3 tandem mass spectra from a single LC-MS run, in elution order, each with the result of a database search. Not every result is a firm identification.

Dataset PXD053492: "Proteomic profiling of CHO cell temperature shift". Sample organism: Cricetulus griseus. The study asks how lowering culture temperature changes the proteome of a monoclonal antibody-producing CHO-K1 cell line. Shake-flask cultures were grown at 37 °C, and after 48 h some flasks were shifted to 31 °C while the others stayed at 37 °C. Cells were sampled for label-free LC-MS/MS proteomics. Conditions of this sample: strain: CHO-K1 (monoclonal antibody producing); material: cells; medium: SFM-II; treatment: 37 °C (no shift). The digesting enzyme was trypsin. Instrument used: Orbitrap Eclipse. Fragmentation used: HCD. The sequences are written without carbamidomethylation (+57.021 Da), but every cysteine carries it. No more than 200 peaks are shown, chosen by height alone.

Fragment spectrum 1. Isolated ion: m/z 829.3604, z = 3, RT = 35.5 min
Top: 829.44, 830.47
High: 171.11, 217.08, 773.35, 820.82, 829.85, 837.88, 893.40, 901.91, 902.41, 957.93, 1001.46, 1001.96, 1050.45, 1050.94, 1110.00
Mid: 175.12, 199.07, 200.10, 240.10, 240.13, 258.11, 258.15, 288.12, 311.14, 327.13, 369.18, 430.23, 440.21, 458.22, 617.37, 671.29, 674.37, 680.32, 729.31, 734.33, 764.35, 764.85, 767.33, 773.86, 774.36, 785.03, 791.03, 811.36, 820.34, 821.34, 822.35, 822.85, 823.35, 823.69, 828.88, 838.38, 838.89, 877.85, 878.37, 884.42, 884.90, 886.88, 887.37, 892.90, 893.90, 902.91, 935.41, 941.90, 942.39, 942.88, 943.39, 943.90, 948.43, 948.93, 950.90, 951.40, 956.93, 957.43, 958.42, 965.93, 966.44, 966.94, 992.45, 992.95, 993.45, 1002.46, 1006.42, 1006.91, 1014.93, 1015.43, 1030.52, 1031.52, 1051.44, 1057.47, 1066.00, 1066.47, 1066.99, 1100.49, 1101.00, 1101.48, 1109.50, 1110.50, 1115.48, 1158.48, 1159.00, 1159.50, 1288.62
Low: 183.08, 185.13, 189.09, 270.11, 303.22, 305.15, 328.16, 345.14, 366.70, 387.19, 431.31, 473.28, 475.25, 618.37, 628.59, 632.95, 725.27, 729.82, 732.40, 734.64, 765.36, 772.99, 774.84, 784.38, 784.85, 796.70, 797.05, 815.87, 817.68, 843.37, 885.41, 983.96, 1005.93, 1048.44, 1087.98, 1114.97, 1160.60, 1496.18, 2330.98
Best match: GLSEAQQEGEAEEGATS[+79.9663]DGEKKR
ID confidence: moderate, 80%
Other possibilities: GLSEAQQEGEAEEGAT[+79.9663]SDGEKKR - very weak, 15%
Positional isomers that this scan does not fully resolve.
Peak assignments, assuming the first: b2+ at 171.11, y1+ at 175.12, int. SE-CO at 189.09, int. SE-H2O at 199.07, int. AQ at 200.10, int. SE at 217.08, b3-H2O+ at 240.13, b3+ at 258.15, int. SEA-H2O at 270.11, int. SEA at 288.12, y2+ at 303.22, int. AQQ at 328.16, y6++ at 366.70, b4-H2O+ at 369.18, b4+ at 387.19, a5+ at 430.23, y3+ at 431.31, b5-H2O+ at 440.21, b5+ at 458.22, y5+ at 617.37, y5+ 13C at 618.37, y13-H3PO4++ at 680.32, y13++ at 729.31, y13++ 13C at 729.82, y6+ at 732.40, y15-H3PO4++ at 773.35, y15-H3PO4++ 13C at 773.86, y15-H3PO4++ 13C2 at 774.36, prec-H3PO4+++ at 796.70, y15++ at 822.35, y15++ 13C at 822.85, y15++ 13C2 at 823.35, y16-H3PO4++ at 837.88, y16-H3PO4++ 13C at 838.38, y16-H3PO4++ 13C2 at 838.89, b8+ at 843.37, y16-H2O++ at 877.85, y16-NH3++ at 878.37, y16++ at 886.88, y16++ 13C at 887.37, y17-H3PO4++ at 901.91, y17-H3PO4++ 13C at 902.41, y17-H3PO4++ 13C2 at 902.91, y17-H2O++ at 941.90, y17-NH3++ at 942.39, y17-NH3++ 13C at 942.88, y17-NH3++ 13C2 at 943.39, y17-NH3++ 13C3 at 943.90, y17++ at 950.90, y17++ 13C at 951.40, y18-H3PO4++ at 965.93, y18-H3PO4++ 13C at 966.44, y18-H3PO4++ 13C2 at 966.94, y19-H3PO4++ at 1001.46, y19-H3PO4++ 13C at 1001.96, y19-H3PO4++ 13C2 at 1002.46, y18-H2O++ at 1005.93, y18-NH3++ at 1006.42, y18++ at 1014.93, y10-H3PO4+ at 1030.52, y10-H3PO4+ 13C at 1031.52, y19++ at 1050.45, b11+ at 1100.49, b11+ 13C at 1101.48, y21-H3PO4++ at 1109.50, y21-H3PO4++ 13C at 1110.00, y21-H3PO4++ 13C2 at 1110.50, y20++ at 1114.97, y20++ 13C at 1115.48, y21++ at 1158.48, y12-H3PO4+ at 1288.62

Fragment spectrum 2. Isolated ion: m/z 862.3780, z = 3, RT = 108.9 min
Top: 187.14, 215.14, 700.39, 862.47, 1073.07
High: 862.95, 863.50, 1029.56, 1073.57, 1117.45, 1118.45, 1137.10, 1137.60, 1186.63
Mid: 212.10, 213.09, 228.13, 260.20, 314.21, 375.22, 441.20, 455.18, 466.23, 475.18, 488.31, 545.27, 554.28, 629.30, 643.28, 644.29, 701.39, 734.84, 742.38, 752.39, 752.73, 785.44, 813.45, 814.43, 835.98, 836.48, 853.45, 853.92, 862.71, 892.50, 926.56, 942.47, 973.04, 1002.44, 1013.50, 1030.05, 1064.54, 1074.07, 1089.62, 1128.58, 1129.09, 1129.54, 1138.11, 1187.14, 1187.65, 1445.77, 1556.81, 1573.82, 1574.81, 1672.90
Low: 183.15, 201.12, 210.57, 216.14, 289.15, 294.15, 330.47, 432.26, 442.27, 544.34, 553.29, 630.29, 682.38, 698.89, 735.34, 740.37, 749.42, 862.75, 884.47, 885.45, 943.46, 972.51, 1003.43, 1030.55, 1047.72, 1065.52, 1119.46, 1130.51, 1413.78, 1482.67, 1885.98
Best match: GSVHDFPDFDPNQDAEALYTAM[+15.9949]K at M+1
ID confidence: weak, 60%
Other possibilities: GSVHDFPDFDPN[+0.9840]QDAEALYTAM[+15.9949]K - very weak, 25%; GSVHDFPDFDPNQ[+0.9840]DAEALYTAM[+15.9949]K - very weak, 5%
A deamidated peptide is hard to tell from a heavier isotope of the unmodified one.
Peak assignments, assuming the first: y2+ at 294.15, y4+ at 466.23, y5+ at 629.30, b6+ at 643.28, b6+ 13C at 644.29, y6+ at 742.38, y7-CH4SO+ at 749.42, y8+ at 942.47, y8+ 13C at 943.46, b9+ at 1002.44, y9+ at 1013.50, b10+ at 1117.45, b10+ 13C at 1118.45, b10+ 13C2 at 1119.46

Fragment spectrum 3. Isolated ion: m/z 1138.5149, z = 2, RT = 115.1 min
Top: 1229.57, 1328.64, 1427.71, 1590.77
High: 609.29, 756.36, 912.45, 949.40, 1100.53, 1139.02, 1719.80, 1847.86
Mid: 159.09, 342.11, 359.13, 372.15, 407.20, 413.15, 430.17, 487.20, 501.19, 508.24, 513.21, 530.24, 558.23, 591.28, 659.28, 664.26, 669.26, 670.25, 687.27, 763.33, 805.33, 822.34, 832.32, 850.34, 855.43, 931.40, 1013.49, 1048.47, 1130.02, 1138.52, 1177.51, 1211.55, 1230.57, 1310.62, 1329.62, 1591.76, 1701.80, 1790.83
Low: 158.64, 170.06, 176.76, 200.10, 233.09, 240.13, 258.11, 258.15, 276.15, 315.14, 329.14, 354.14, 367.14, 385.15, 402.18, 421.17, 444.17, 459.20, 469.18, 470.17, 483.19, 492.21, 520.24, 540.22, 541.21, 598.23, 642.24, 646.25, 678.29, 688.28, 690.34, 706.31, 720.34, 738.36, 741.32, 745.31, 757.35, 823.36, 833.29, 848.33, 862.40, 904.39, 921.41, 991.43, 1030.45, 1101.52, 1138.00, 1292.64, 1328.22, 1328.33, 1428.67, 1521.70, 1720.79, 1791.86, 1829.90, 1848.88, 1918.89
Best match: WGDAGAEYVVESTGVFTTMGKA
ID confidence: strong, 90%
PTMs: none; Precursor mass error: -13.8 ppm; Order taken from the database: W1-D3, S12-V15, F16-A22
Peak assignments: W immonium at 159.09, int. AGA at 200.10, int. GAE at 258.11, y3-NH3+ at 258.15, int. AGAE at 329.14, b3+ at 359.13, a4+ at 402.18, int. GAEY at 421.17, b4+ at 430.17, a5+ at 459.20, b5-H2O+ at 469.18, b5+ at 487.20, a6+ at 530.24, b6-H2O+ at 540.22, b6+ at 558.23, y6-NH3+ at 591.28, a7+ at 659.28, b7-H2O+ at 669.26, b7+ at 687.27, y7-NH3+ at 738.36, a8+ at 822.34, b8-H2O+ at 832.32, b8+ at 850.34, a9+ at 921.41, b9-H2O+ at 931.40, b9+ at 949.40, b10-H2O+ at 1030.45, b10+ at 1048.47, prec-NH3++ at 1130.02, prec++ at 1138.52, b11+ at 1177.51, y12-NH3+ at 1211.55, y13-NH3+ at 1310.62, b15+ at 1521.70, y16-NH3+ at 1701.80